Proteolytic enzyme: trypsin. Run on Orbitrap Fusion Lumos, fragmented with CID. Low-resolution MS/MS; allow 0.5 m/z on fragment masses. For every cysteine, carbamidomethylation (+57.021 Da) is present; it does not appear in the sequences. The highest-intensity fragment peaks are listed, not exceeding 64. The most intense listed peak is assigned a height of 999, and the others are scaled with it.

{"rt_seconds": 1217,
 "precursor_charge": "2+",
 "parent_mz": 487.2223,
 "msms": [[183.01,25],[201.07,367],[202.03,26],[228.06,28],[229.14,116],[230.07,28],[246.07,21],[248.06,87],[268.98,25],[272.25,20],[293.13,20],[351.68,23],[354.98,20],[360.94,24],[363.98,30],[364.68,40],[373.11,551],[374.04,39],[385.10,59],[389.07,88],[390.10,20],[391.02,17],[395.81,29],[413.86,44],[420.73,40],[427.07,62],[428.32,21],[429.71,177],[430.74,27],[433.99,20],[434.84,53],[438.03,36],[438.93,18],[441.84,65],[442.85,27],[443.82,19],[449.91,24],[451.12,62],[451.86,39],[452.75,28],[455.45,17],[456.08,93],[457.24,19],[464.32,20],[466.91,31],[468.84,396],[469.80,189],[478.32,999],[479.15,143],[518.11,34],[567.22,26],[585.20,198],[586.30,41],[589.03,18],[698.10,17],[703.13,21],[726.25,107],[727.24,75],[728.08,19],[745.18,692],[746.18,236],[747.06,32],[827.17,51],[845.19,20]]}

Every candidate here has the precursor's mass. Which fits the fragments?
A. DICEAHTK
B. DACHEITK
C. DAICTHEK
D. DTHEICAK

Answer: A

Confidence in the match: confident
Fragment assignments:
y2 248.06
y3 385.10
y4 456.08
y5 585.20
y6 745.18
y6^2 373.11
y7^2 429.71
b2 229.14
b3 389.07
b4 518.11
b6 726.25
b7 827.17
y5-H2O 567.22
a2 201.07
p-H2O^2 478.32
b3 iso1 390.10
y4 iso1 457.24
y5 iso1 586.30
y6 iso1 746.18